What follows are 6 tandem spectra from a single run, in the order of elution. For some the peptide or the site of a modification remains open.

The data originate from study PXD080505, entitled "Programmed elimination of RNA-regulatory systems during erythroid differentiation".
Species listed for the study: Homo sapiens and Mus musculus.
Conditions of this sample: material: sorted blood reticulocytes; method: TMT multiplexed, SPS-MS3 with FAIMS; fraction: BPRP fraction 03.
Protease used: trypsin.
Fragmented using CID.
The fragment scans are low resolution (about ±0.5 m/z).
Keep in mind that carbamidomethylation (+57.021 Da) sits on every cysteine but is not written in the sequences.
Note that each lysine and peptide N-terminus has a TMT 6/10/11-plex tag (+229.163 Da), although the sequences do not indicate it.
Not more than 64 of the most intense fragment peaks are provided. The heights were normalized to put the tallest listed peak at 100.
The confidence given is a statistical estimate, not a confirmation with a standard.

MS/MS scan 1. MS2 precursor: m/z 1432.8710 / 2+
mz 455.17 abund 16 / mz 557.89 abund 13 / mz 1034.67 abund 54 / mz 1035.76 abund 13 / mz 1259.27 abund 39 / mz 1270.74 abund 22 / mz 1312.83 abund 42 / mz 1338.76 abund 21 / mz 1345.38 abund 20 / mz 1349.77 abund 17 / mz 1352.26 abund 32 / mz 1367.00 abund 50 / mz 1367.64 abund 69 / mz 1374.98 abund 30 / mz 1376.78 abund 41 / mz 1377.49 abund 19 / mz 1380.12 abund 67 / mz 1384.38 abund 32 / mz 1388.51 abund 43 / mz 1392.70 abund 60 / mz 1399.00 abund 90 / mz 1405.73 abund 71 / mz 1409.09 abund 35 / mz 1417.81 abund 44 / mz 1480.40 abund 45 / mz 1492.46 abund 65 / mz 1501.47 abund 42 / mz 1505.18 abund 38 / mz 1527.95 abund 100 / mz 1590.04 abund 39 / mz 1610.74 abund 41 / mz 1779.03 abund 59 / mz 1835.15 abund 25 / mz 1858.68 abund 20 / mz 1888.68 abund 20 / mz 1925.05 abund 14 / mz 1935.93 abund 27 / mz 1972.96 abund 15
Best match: no reliable match

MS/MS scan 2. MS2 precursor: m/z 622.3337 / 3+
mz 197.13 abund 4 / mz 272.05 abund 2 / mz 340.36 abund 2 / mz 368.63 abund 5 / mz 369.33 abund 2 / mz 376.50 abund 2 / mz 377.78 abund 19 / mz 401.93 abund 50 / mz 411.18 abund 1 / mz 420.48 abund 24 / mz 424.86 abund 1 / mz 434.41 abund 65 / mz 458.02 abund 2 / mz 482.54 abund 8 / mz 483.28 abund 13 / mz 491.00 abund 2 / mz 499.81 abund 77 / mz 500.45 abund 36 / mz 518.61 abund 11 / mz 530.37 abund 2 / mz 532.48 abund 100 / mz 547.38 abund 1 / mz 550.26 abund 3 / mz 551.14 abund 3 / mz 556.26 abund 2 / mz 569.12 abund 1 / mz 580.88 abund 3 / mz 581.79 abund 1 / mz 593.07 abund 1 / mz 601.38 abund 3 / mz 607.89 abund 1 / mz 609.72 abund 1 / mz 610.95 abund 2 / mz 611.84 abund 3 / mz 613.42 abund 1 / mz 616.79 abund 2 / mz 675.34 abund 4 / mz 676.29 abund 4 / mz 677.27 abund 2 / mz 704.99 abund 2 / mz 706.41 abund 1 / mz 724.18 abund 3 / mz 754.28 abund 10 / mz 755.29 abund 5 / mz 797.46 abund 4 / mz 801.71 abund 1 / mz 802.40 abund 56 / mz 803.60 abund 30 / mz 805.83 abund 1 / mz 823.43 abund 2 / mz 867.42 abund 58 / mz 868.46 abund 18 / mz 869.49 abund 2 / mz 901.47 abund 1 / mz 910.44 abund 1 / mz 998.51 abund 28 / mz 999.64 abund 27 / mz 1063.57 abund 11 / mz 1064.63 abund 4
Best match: HADGSGLPVPSAQFPR
P(correct): 0.95
Theoretical neutral mass: 1863.9794 Da | Explained intensity: 74%
Explained peaks:
- 377.78: b6 2+
- 401.93: y7 2+
- 434.41: b7 2+
- 499.81: y9 2+
- 532.48: b9 2+
- 580.88: b10 2+
- 601.38: y5-NH3
- 754.28: b6
- 755.29: b6 iso1
- 797.46: b14 2+
- 802.40: y7
- 803.60: y7 iso1
- 867.42: b7
- 868.46: b7 iso1
- 901.47: y8
- 998.51: y9
- 1063.57: b9
- 1064.63: b9 iso1

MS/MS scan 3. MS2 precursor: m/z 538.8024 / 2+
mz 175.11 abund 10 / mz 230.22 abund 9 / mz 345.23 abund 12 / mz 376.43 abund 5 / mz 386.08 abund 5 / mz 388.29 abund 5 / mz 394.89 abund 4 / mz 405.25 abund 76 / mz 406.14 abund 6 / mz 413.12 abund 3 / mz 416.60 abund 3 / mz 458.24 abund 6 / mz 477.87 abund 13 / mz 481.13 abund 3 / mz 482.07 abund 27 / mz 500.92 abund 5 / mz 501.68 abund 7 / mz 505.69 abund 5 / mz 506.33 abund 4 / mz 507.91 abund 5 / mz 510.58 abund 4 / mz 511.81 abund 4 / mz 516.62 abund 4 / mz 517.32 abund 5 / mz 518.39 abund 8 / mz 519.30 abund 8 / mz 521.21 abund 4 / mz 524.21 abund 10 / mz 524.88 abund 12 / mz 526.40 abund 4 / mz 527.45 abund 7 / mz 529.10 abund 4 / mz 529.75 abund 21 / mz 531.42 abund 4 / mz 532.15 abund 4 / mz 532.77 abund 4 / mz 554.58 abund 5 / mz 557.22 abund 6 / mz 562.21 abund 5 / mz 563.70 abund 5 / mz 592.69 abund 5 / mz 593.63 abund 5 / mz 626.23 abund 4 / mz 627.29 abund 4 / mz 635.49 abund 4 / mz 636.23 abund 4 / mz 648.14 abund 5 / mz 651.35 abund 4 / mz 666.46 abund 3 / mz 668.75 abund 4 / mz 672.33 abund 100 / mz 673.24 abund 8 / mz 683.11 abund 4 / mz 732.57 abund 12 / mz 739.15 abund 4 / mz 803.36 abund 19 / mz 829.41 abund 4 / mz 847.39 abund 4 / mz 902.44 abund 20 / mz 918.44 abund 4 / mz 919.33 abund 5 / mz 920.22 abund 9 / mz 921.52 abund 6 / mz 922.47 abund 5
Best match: DLVDMVR
P(correct): 0.60
Explained peaks:
- 175.11: y1
- 345.23: b1
- 405.25: y3
- 406.14: y3 iso1
- 458.24: b2
- 529.75: prec-H2O 2+
- 557.22: b3
- 672.33: b4
- 673.24: b4 iso1
- 803.36: b5
- 902.44: b6

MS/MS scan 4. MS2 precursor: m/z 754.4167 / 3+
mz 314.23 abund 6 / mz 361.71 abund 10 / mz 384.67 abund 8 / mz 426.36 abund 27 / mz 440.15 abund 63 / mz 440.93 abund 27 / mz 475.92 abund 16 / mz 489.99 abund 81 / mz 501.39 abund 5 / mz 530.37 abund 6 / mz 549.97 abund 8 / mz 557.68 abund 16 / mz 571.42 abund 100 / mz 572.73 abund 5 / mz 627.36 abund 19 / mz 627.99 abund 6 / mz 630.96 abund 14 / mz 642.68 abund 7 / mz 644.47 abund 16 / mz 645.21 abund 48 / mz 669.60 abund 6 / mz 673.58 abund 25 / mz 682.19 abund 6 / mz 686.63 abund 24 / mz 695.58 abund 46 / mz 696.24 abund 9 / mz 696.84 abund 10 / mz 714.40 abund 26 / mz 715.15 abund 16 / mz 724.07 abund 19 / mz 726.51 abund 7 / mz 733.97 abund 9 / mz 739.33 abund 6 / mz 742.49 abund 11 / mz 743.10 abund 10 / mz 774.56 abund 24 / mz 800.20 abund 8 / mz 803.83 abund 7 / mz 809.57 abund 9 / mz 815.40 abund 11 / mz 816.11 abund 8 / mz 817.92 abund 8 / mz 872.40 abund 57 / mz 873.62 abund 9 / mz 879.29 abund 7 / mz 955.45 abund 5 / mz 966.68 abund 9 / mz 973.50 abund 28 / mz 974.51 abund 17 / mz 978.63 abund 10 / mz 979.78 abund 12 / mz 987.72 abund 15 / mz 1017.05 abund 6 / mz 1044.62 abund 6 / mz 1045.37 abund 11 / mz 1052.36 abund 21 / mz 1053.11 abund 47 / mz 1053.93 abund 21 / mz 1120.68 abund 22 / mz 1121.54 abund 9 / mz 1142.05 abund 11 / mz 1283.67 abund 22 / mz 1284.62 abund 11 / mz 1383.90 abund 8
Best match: KYEVYFTGTSPQNLR
P(correct): 0.99
Theoretical neutral mass: 2260.2258 Da | Explained intensity: 59% | Organism: Mus musculus
Explained peaks:
- 314.23: y5 2+
- 440.15: b3 2+
- 489.99: b4 2+
- 530.37: y4
- 571.42: b5 2+
- 627.36: y5
- 645.21: b6 2+
- 686.63: b7-H2O 2+
- 695.58: b7 2+
- 714.40: y6
- 724.07: b8 2+
- 774.56: b9 2+
- 815.40: y7
- 817.92: b10 2+
- 872.40: y8
- 955.45: y9-H2O
- 973.50: y9
- 974.51: y9 iso1
- 978.63: b4
- 987.72: b13 2+
- 1120.68: y10
- 1121.54: y10 iso1
- 1283.67: y11
- 1284.62: y11 iso1

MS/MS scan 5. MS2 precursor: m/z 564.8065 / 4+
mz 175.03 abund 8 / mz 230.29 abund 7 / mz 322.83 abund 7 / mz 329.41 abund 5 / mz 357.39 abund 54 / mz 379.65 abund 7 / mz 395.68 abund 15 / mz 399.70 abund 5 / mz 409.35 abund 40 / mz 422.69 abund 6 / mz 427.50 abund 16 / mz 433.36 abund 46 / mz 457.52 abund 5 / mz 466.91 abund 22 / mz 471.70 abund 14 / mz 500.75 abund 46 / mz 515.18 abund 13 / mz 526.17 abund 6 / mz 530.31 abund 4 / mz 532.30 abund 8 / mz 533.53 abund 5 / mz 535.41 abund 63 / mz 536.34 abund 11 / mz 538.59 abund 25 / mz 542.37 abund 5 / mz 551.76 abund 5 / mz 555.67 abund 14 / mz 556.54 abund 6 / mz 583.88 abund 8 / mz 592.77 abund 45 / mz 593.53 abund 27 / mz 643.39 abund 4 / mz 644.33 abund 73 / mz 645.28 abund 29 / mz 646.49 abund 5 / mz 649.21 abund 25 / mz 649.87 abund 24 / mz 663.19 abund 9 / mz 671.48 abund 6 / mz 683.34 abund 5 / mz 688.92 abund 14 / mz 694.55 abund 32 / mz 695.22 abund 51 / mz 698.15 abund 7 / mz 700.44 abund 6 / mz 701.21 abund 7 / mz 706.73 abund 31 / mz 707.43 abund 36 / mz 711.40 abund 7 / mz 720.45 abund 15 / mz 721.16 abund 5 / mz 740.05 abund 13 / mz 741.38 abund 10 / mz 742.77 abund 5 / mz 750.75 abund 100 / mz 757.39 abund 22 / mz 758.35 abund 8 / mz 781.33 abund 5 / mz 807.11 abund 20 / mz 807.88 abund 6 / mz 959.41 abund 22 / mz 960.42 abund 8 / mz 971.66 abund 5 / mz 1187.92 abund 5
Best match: VWELSDIDHDGKLDR
P(correct): 0.98
Theoretical neutral mass: 2255.1952 Da | Explained intensity: 68% | Organism: Mus musculus
Explained peaks:
- 175.03: y1
- 357.39: y7 3+
- 395.68: y8 3+
- 409.35: y5 2+
- 433.36: y9 3+
- 466.91: y6 2+
- 471.70: y10 3+
- 500.75: y11 3+
- 515.18: b2
- 535.41: y7 2+
- 538.59: y12 3+
- 583.88: y8-H2O 2+
- 592.77: y8 2+
- 644.33: b3
- 645.28: b3 iso1
- 649.21: y9 2+
- 663.19: b9 2+
- 706.73: y10 2+
- 711.40: b10-H2O 2+
- 720.45: b10 2+
- 740.05: b11-H2O 2+
- 741.38: y11-H2O 2+
- 750.75: y11 2+
- 757.39: b4
- 758.35: b4 iso1
- 807.11: y12 2+
- 959.41: b6
- 960.42: b6 iso1

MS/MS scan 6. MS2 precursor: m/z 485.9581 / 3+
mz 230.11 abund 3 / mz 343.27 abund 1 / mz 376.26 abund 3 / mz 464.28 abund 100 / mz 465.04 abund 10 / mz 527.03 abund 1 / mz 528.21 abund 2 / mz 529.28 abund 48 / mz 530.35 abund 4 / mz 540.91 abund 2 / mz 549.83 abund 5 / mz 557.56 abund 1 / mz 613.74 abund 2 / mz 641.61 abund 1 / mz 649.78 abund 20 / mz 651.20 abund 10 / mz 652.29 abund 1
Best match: LDALQRQLNR
P(correct): 0.75
Explained peaks:
- 464.28: y7 2+ or b6 2+
- 529.28: b3